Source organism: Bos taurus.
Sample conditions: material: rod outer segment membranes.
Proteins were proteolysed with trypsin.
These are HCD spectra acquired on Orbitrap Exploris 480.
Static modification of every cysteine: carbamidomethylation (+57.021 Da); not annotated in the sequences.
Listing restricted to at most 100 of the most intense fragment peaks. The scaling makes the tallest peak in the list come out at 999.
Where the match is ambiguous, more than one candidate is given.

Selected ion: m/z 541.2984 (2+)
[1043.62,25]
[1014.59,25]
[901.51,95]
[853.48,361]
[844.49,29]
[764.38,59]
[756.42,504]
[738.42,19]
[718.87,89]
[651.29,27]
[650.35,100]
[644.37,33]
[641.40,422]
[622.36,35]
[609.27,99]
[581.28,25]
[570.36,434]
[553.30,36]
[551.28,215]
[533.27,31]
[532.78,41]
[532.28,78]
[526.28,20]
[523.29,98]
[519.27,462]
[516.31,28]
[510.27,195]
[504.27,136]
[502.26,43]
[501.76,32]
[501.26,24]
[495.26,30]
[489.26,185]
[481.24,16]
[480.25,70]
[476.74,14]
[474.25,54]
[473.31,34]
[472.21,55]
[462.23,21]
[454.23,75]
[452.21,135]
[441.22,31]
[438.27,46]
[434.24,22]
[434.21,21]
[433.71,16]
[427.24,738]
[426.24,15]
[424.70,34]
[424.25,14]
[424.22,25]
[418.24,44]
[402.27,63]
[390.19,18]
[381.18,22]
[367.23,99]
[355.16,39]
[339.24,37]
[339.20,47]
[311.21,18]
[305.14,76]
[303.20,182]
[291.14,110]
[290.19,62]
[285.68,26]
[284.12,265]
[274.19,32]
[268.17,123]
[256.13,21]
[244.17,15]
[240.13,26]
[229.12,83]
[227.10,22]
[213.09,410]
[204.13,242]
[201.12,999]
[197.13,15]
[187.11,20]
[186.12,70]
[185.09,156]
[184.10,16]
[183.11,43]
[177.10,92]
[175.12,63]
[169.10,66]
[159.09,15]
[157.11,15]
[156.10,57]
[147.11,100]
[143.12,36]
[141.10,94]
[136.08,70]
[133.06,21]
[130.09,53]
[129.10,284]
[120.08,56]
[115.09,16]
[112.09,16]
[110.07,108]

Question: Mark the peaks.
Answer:
* 147.11 = y1+
* 204.13 = y2+
* 303.20 = y3+
* 402.27 = y4+
* 473.31 = y5+
* 570.36 = y6+
* 285.68 = y6++
* 641.40 = y7+
* 756.42 = y8+
* 853.48 = y9+
* 427.24 = y9++
* 229.12 = b2+
* 129.10 = y1-H2O+
* 130.09 = y1-NH3+
* 186.12 = y2-H2O+
* 187.11 = y2-NH3+
* 738.42 = y8-H2O+
* 418.24 = y9-H2O++
* 201.12 = a2+
* 141.10 = int(AP-CO)
* 169.10 = int(AP)
* 185.09 = int(PD-CO)
* 213.09 = int(PD)
* 240.13 = int(APA)
* 268.17 = int(PAV)
* 284.12 = int(PDA)
* 339.20 = int(APAV)
* 355.16 = int(DAPA)
* 367.23 = int(PAVV)
* 381.18 = int(PDAP)
* 424.25 = int(PAVVG)
* 452.21 = int(PDAPA)
* 551.28 = int(PDAPAV)

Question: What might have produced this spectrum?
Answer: DIPDAPAVVGK
Posterior probability: 99%
Other contenders: n/a

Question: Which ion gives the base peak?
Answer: Identity of m/z 201.12: a2+ - the first 2 residues (DI), charge 1+, minus CO.